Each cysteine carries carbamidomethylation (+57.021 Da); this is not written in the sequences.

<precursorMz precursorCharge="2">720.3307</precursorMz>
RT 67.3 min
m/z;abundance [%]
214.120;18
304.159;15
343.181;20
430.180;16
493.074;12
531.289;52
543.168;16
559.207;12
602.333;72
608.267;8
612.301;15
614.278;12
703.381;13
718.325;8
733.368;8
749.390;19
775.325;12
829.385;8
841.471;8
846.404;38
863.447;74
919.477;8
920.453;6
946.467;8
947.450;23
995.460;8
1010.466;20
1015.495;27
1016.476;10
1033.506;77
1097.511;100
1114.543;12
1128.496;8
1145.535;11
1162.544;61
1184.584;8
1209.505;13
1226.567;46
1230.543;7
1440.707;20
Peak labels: 304.159 y2, 531.289 y4, 602.333 y5, 749.390 y6, 863.447 y7, 1010.466 y8, 1097.511 y9, 1226.567 y10, 214.120 b2, 846.404 y7-NH3, 1033.506 y9-CH4SO, 1209.505 y10-NH3, 559.207 b5-H2O
Peptide matches:
  NVESM(+15.99)NFANIER (very high)
Modifications: oxidation on M5
Error: -2.9 ppm
Matched intensity: 60%
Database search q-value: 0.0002
Order not fixed by the main ion series: N1-V2, N9-I10, E11-R12

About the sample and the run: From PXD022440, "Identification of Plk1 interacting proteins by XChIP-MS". Organism(s): Xenopus laevis. Conditions of this sample: material: chromatin immunoprecipitate from sperm nuclei replicated in egg extract; extract: formaldehyde cross-linked chromatin immunoprecipitation, in-gel tryptic digest. Enzymatic digestion was performed using trypsin. MS/MS acquired on TripleTOF 4600.